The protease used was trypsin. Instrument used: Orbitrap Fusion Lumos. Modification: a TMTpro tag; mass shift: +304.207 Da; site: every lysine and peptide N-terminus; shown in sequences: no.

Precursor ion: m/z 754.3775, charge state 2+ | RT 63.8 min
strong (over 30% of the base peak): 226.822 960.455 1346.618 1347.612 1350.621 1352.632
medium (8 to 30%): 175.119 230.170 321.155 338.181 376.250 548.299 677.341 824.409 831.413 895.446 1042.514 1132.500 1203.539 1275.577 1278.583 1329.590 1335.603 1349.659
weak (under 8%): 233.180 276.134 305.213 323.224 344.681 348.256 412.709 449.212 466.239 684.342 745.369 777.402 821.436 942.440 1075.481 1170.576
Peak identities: y1 (175.119), y2 (338.181), y3 (466.239), y5 (684.342), y6 (831.413), y7 (960.455), y8 (1075.481), y9 (1132.500), b1 (376.250), b3 (548.299), b4 (677.341), b5 (824.409), b6 (895.446), b7 (1042.514), b8 (1170.576), y2-NH3 (321.155), y3-NH3 (449.212), y7-H2O (942.440), a1 (348.256), prec-H2O^2 (745.369), whole tag (305.213)
Candidate peptides: {"AGDEFAFQYR": 0.99}
Mods: only the fixed ones
Formula: C63[13C]7H99N15[15N]2O20
Precursor mass error: -1.5 ppm
Share of listed intensity explained: 37%
Cleavages seen: 9 of 9
Neutral mass: 1506.740 Da